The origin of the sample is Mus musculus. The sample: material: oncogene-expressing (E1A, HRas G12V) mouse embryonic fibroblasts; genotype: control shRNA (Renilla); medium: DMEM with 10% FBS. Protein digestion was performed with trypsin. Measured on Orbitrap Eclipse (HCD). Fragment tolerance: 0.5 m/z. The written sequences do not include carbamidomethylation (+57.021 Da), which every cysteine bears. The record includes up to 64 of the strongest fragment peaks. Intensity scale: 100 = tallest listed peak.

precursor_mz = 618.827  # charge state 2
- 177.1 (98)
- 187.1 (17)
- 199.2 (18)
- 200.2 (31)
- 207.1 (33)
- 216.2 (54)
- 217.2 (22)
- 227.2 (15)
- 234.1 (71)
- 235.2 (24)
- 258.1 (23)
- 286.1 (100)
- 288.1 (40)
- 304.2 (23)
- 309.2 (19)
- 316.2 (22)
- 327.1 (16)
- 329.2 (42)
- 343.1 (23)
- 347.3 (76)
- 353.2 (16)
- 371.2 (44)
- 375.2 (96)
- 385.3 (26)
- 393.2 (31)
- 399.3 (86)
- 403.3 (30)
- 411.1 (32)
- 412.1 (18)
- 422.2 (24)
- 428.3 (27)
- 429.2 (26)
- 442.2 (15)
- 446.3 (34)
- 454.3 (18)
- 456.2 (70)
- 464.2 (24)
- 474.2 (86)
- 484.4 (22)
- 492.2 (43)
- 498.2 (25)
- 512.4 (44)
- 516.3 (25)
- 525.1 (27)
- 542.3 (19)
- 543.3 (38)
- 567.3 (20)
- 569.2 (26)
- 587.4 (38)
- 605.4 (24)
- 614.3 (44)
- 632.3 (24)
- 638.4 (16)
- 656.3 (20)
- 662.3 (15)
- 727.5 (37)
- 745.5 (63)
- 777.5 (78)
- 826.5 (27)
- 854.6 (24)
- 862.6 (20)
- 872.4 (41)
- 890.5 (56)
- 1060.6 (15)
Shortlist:
1. ASFSVLGDILGSA (99%)
Intensity explained: 41%
Bonds covered: 8 of 12
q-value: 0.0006
Organism: Bos taurus
Residues the ladder does not order: A1-S4, S12-A13
Ion assignments: 177.1 (y2), 234.1 (y3), 288.1 (b3-H2O), 347.3 (y4), 375.2 (b4-H2O), 393.2 (b4), 464.2 (a5), 474.2 (b5-H2O), 492.2 (b5), 587.4 (b6-H2O), 605.4 (b6), 632.3 (y7), 662.3 (b7), 745.5 (y8), 777.5 (b8), 826.5 (y9-H2O), 872.4 (b9-H2O), 890.5 (b9), 1060.6 (b11)